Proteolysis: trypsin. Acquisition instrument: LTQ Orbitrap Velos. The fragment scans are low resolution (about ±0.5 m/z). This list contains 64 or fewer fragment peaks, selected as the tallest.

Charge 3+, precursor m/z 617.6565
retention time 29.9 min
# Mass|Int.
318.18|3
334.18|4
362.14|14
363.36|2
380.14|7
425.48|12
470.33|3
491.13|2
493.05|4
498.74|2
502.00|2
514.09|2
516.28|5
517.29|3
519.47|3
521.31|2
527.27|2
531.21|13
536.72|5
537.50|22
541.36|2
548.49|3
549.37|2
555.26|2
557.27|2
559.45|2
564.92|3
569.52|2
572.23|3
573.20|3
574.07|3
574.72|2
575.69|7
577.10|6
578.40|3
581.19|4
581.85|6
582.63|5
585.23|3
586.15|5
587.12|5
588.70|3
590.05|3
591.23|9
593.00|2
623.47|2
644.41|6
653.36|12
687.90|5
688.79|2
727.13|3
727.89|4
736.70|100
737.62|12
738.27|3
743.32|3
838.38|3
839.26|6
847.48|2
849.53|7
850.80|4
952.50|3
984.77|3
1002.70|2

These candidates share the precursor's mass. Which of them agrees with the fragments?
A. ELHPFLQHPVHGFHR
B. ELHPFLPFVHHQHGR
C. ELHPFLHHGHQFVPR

Final answer: A, ELHPFLQHPVHGFHR.

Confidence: 99%
Ions assigned: b3-H2O+ at 362.14; b3+ at 380.14; y7++ at 425.48; y4+ at 516.28; b10-H2O++ or b10-NH3++ at 591.23; y5+ at 653.36; y12++ at 736.70; b7-H2O+ at 847.48; y7+ at 849.53; b8+ at 1002.70